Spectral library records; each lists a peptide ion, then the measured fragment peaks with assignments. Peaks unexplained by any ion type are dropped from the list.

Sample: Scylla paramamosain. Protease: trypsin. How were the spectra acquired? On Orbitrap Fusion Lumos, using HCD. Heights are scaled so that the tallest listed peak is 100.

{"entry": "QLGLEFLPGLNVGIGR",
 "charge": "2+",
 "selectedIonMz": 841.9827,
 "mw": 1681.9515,
 "mz": [120.081,127.087,143.118,155.081,171.112,175.118,214.155,224.139,225.123,242.150,243.134,268.165,281.160,282.144,299.171,300.155,382.207,395.228,402.244,481.276,501.314,615.355,785.462,865.486,882.513,995.598,1142.664,1271.704,1441.817],
 "int": [18,13,15,10,13,20,23,9,23,17,14,8,13,7,10,13,20,10,7,8,7,7,7,9,100,14,27,15,22],
 "ion": ["imm. F","internal PG-CO","internal LG-CO","internal PG","internal LG","y1","a2","b2-H2O","b2-NH3","b2","internal LE","internal LPG","b3-H2O","b3-NH3","b3","internal GLE","internal PGLN","b4-NH3","y4","internal PGLNV","y5","y6","y8","y9-NH3","y9","y10","y11","y12","y14"]}
P(correct): 99%

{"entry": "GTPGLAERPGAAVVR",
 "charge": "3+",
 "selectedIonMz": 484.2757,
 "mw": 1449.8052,
 "mz": [112.087,131.082,158.093,175.119,268.166,413.257,513.296,569.838,598.349,646.876,669.404,1008.560],
 "int": [16,17,20,95,14,14,27,17,100,19,82,15],
 "ion": ["imm. R-NH3","a2","y1-NH3","y1","internal PGL","y8++","y10++","y11++","y12++","y13++","y7","y10-NH3"]}
P(correct): 99%

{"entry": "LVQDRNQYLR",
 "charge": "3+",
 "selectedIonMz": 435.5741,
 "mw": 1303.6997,
 "mz": [101.071,112.087,136.076,158.092,175.119,185.165,243.109,271.177,288.203,425.238,451.266,514.237,546.781,562.300,579.326,596.315,693.367,947.470],
 "int": [15,17,61,22,100,61,9,11,20,19,15,16,18,10,12,10,19,12],
 "ion": ["imm. Q","imm. R-NH3","imm. Y","y1-NH3","y1","a2","internal NQ","y2-NH3","y2","y6++","y3","internal QDRN","y8++","y4-NH3","y4","y9++","y5","y7-NH3"]}
P(correct): 99%